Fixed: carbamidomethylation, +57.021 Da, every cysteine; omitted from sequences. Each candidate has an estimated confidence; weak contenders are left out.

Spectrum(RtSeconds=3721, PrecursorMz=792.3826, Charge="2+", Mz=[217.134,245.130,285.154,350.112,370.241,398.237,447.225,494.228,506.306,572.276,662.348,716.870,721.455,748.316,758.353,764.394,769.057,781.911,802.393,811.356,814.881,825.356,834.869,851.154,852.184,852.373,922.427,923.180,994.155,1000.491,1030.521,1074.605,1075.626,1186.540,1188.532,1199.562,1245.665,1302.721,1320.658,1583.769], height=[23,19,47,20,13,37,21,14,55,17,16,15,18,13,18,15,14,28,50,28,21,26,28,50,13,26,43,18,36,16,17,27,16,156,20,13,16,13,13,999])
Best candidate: GLNLYTGEIEDMTK (prob. 0.65)
Observed mass: 1582.751 Da
What each peak is: 285.154 is b3, 370.241 is a4, 398.237 is b4, 494.228 is y4, 662.348 is b6, 922.427 is y8, 1186.540 is y10, 1188.532 is b11-NH3, 1583.769 is precursor

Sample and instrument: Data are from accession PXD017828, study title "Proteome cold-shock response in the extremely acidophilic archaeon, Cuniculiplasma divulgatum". The sample is from Cuniculiplasma divulgatum. Recorded for this sample: strain: S5 (JCM 30642T); material: cells; medium: modified DSMZ medium 88. Digested with trypsin.